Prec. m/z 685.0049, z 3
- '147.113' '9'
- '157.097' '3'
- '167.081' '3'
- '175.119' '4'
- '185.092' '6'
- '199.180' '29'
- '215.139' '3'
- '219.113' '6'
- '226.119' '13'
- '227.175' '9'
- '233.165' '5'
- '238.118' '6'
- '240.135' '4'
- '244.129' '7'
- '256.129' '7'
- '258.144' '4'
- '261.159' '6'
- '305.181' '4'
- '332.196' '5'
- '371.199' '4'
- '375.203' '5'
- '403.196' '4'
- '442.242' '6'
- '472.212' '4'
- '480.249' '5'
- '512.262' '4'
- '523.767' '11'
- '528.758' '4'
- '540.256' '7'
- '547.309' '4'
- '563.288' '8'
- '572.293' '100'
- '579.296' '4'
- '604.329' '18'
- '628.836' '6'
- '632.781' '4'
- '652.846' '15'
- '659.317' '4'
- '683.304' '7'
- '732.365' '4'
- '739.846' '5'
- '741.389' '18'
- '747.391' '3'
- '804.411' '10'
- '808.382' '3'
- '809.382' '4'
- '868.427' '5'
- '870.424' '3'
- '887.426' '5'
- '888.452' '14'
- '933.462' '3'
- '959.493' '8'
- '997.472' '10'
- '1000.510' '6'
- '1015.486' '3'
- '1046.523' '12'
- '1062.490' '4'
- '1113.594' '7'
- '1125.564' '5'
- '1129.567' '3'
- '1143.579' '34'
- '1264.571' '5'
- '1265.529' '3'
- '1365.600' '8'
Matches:
1) GSVAFLITSDEEGPAHHGTK (99%)
Mods: none | Formula: C89H137N25O31 | Monoisotopic mass: 2051.9912 Da | Precursor error: +0.8 ppm | Matched intensity: 16% | Cleavages seen: 12 of 19 | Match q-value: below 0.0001 | Measured neutral mass: 2051.993 Da
Assignments: y1 at 147.113, b3-H2O at 226.119, b3 at 244.129, y3 at 305.181, y4 at 442.242, y5 at 579.296, y12²⁺ at 632.781, y13²⁺ at 683.304, y14²⁺ at 739.846, y7 at 747.391, y8 at 804.411, y9 at 933.462, y10 at 1062.490, y13 at 1365.600
Probably co-isolated: LLPSAFHGTGLEK [z=2] - b2 at 227.175, y5 at 547.309, y6 at 604.329, y7 at 741.389, y8 at 888.452, y9 at 959.493, y10 at 1046.523, y11 at 1143.579

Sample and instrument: The protein sample was treated with trypsin for digestion. The instrument in this experiment was Q Exactive.